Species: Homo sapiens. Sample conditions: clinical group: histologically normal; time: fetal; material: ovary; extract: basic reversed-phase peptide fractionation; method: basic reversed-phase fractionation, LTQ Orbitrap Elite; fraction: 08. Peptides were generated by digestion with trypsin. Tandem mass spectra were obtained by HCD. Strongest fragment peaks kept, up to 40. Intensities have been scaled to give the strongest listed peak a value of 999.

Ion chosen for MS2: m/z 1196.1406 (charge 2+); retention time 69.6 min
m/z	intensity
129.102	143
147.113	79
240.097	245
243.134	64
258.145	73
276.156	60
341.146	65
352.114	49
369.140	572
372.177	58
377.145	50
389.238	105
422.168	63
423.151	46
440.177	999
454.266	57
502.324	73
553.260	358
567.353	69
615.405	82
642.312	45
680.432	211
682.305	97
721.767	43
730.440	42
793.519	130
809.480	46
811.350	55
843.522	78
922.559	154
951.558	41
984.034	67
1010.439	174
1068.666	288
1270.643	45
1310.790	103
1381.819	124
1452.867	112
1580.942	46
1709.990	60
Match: [Gln->pyro-Glu]-QQEALEEQAALEPKLDLLLEK, 99%
Molecular formula: C106H175N25O37
Calculated monoisotopic mass: 2390.2581 Da
Mass error: +3.6 ppm
Share of listed intensity explained: 87%
Bond coverage: 17 of 20
Taxon: Homo sapiens
Neutral mass: 2390.267 Da
Residues whose order the peaks leave open: Q1-Q2, L11-E12, P13-K14
Matched peaks: y1-H2O 129.10, y1 147.11, b2 240.10, int(LE) 243.13, y2-H2O 258.15, y2 276.16, a3 341.15, b3-NH3 352.11, b3 369.14, int(LEE) 372.18, y3 389.24, b4-H2O 422.17, b4-NH3 423.15, b4 440.18, int(PKLD) 454.27, y4 502.32, b5 553.26, int(PKLDL) 567.35, y5 615.41, int(PKLDLL) 680.43, b6 682.31, y6 730.44, b7 811.35, y7 843.52, b9 1010.44, y9 1068.67, y11 1310.79, y12 1381.82, y13 1452.87, y14 1580.94